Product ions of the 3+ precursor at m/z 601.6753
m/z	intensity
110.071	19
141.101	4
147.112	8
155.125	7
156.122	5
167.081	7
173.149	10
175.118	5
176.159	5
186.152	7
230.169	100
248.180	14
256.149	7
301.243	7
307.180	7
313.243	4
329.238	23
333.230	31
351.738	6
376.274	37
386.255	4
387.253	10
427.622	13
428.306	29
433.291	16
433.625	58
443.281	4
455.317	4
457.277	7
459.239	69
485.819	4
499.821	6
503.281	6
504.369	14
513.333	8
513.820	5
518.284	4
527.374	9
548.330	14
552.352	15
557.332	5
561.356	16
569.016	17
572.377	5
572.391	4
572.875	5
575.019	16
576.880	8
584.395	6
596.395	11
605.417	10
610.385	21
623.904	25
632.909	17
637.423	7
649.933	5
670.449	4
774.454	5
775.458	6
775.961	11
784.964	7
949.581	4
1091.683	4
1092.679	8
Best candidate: (tmt)-GGDPK(tmt)LS(ph)PHK(tmt)
Est. probability: 99%
Modified residues: a TMT 6/10/11-plex tag on the N-terminus, a TMT 6/10/11-plex tag on K5, phosphorylation on S7 and a TMT 6/10/11-plex tag on K10
Mass error: -1.1 ppm
Intensity explained: 38%
Backbone bonds with an ion: 6 of 9
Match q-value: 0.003
Species: Homo sapiens
Neutral mass: 1802.004 Da
Order not fixed by the main ion series: G1-D3, P4-K5
Peak annotations:
230.169: intact tag
459.239: b3
376.274: y1
623.904: y7-H3PO4++
610.385: y3
110.071: Imm-H
569.016: parent-H3PO4+++
548.330: b7-H3PO4++
513.333: y2
457.277: b5++
513.820: b6++

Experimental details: Sample: Homo sapiens. The proteins were cleaved with trypsin. Which instrument? Q Exactive.